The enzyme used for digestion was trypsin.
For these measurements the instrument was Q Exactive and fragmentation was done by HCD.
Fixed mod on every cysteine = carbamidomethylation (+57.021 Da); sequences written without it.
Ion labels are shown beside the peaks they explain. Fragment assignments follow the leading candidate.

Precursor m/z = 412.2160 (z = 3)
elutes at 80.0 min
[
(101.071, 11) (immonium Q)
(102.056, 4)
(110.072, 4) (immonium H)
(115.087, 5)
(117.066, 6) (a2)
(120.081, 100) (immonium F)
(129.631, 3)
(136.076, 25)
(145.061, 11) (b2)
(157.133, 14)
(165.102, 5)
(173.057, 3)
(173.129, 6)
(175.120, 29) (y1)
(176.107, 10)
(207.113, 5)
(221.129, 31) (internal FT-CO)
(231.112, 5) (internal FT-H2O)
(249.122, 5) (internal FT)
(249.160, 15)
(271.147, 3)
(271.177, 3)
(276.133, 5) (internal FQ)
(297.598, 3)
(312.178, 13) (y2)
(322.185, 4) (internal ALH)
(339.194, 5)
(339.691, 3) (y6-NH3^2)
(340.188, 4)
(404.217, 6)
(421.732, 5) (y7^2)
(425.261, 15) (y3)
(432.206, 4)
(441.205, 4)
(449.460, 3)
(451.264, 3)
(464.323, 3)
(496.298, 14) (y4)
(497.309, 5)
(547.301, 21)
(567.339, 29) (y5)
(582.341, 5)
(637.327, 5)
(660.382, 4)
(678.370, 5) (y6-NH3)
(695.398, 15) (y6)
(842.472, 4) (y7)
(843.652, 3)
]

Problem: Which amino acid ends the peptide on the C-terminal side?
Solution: That is arginine (R).

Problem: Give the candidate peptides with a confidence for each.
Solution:
1. GSFTFQAALHR, near certain

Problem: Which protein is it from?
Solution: Plexin domain-containing protein 1 (PLXDC1, H9EWG1), residues 217 to 227; it is shared, with other genes numbering 1.